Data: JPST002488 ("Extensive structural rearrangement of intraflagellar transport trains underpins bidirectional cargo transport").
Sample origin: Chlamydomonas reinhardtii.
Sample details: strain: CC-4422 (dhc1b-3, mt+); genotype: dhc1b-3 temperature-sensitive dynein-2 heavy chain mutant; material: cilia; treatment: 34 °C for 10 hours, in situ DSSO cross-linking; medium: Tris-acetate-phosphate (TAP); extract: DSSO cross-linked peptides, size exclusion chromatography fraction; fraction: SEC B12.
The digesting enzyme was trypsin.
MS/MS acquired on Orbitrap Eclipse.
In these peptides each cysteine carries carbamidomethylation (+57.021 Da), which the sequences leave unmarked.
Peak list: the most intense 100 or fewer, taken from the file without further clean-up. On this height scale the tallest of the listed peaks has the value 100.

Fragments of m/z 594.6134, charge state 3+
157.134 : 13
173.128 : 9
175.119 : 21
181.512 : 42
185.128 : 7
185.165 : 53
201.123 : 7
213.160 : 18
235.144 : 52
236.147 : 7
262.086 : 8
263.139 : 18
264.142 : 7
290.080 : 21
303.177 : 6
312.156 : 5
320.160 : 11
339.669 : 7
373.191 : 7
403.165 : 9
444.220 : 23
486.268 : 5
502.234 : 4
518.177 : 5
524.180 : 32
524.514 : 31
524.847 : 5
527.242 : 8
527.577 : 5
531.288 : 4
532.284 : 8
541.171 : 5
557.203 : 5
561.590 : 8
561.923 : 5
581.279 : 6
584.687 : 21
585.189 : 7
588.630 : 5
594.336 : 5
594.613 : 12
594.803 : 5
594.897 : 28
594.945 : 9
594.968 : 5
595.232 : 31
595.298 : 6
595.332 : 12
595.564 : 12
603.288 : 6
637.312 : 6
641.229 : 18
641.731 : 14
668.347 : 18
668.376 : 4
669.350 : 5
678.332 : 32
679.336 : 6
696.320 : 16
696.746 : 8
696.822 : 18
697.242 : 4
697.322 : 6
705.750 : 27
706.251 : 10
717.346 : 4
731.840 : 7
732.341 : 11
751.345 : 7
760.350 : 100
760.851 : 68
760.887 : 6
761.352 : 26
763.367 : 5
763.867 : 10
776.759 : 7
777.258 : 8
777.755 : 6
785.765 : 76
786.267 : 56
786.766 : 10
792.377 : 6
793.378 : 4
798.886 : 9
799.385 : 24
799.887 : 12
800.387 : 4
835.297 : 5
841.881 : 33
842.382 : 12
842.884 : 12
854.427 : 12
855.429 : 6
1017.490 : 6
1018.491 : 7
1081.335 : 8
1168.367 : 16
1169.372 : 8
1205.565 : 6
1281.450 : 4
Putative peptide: VYGAGESTYWHQLDR
Est. probability: 99%
Modified residues: none
Chemical formula: C80H112N22O25
Theoretical neutral mass: 1780.8169 Da
Precursor mass error: +0.8 ppm
Bond coverage: 10 of 14
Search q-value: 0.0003
Taxon: Chlamydomonas reinhardtii
Precursor neutral mass: 1780.818 Da
Order taken from the database: G5-E6, S7-T8, Q12-D14
Ion assignments:
175.119  y1
531.288  y4
668.347  y5
854.427  y6
1017.490  y7
1205.565  y9
603.288  y9++
696.320  y11++
731.840  y12++
760.350  y13++
841.881  y14++
561.590  y14+++
263.139  b2
320.160  b3
751.345  y13-H2O++
373.191  b4-H2O
235.144  a2
594.613  p+++
236.147  a2 M+1
264.142  b2 M+1
561.923  y14+++ M+1
594.945  p+++ M+1
669.350  y5 M+1
696.822  y11++ M+1
697.322  y11++ M+2
732.341  y12++ M+1
760.851  y13++ M+1
761.352  y13++ M+2
842.382  y14++ M+1
842.884  y14++ M+2
855.429  y6 M+1
1018.491  y7 M+1